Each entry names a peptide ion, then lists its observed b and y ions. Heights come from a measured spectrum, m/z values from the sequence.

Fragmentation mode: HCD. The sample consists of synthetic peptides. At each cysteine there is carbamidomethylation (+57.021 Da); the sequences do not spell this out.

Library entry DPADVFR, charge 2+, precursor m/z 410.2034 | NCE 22
175.119   7 y1
213.087   34 b2
284.124   23 b3
304.164   3 y5^2+
322.187   25 y2
352.690   100 y6^2+
399.151   13 b4
421.256   28 y3
498.219   4 b5
536.283   69 y4
607.320   93 y5
645.288   1 b6
704.373   4 y6

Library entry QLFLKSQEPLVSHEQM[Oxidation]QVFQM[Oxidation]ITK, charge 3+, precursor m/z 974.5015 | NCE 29
147.113   2 y1
242.150   7 b2
248.160   5 y2
361.245   1 y3
389.218   8 b3
502.302   2 b4
508.280   2 y4
636.339   2 y5
717.429   1 b6
776.368   2 y12^2+
783.407   4 y6
818.938   2 b14^2+
819.884   3 y13^2+
882.475   1 y7
882.968   1 b15^2+
956.485   3 b16^2+
974.487   100 y16^2+
1020.515   1 b17^2+
1070.049   2 b18^2+
1146.554   5 y19^2+
1157.569   1 y9
1210.601   3 y20^2+
1267.143   1 y21^2+
1551.729   1 y12
1638.761   2 y13

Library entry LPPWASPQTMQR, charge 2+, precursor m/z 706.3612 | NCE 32
175.119   7 y1
211.144   16 b2
308.197   2 b3
380.692   1 y6^2+
424.208   1 y7^2+
494.276   1 b4
535.266   1 y4
552.766   2 y9^2+
565.313   4 b5
601.293   17 y10^2+
649.819   100 y11^2+
652.345   1 b6
760.377   20 y6
847.409   19 y7
918.446   21 y8
1104.526   11 y9
1201.578   71 y10